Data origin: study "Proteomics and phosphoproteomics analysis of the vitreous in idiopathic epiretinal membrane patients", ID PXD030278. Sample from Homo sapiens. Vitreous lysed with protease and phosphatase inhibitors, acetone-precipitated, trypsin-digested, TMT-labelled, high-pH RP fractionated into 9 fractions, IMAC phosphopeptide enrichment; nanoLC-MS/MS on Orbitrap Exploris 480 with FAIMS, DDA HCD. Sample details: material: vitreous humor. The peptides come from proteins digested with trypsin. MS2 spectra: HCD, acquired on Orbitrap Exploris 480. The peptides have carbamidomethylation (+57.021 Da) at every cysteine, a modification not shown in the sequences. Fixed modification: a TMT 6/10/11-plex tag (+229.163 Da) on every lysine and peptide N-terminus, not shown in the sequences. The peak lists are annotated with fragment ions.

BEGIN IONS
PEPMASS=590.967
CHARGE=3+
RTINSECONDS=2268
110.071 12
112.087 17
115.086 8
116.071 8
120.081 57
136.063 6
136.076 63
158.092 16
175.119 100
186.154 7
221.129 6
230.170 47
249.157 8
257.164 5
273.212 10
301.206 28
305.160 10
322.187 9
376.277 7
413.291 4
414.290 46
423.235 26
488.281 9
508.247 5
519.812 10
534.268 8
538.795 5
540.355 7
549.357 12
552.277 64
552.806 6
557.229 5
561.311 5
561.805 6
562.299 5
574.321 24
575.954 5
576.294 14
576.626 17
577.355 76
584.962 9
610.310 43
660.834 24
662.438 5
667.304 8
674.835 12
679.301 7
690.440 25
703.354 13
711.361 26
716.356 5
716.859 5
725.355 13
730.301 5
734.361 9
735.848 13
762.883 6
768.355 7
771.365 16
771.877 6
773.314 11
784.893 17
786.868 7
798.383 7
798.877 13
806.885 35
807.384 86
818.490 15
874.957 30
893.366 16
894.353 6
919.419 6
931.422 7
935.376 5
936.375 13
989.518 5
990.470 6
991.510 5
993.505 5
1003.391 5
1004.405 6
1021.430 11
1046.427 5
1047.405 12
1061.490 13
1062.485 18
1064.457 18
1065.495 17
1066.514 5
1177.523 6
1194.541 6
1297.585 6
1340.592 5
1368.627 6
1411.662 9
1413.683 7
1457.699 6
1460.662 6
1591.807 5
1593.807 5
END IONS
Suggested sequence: no peptide assigned